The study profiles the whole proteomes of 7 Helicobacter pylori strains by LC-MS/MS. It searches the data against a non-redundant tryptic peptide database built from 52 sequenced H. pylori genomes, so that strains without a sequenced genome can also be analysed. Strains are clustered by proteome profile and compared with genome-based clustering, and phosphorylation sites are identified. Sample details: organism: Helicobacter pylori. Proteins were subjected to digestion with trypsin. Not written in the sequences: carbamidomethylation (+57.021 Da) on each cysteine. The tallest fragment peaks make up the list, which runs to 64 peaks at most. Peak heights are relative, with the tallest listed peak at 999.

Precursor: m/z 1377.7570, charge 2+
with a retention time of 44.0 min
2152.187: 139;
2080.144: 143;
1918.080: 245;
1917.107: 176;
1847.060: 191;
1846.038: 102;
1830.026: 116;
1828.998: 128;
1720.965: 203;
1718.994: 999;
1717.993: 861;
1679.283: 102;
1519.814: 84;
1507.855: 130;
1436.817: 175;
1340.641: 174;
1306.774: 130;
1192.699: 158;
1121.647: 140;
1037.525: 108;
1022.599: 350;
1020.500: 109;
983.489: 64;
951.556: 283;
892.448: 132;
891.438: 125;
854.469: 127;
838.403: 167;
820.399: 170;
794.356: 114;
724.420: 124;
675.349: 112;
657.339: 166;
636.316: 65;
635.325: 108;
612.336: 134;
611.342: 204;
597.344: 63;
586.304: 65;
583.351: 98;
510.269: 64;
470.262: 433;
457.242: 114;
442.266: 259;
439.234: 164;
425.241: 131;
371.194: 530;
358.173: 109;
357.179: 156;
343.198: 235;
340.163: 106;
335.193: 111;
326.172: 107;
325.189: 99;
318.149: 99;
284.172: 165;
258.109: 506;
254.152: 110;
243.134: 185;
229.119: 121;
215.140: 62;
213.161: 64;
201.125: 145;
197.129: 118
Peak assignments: 1718.994 is y17 M+1, 1717.993 is y17, 1022.599 is y10, 951.556 is y9, 611.342 is y5, 1917.107 is y19, 1436.817 is y14, 820.399 is b8-18, 838.403 is b8, 657.339 is b7-18, 439.234 is b5-18, 1192.699 is y12, 2080.144 is y20, 1121.647 is y11, 892.448 is b9-18 M+1, 1507.855 is y15, 1828.998 is y18-17, 891.438 is b9-18, 724.420 is y6, 457.242 is b5, 675.349 is b7, 335.193 is y3, 358.173 is b4, 1037.525 is b10, 340.163 is b4-18, 1846.038 is y18, 586.304 is b6-18, 597.344 is int PIAMLA
Matches:
1) GQATVFAYAQPIAMLAVAGGIIYLSTK, probability 0.90
Modifications: none; Precursor mass error: +6.1 ppm; Matched intensity: 50%; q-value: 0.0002; Precursor neutral mass: 2753.499 Da; Stretches of unproven order: G1-T4, F6-A7, P11-I12, M14-L15, G19-I21, Y23-L24, S25-K27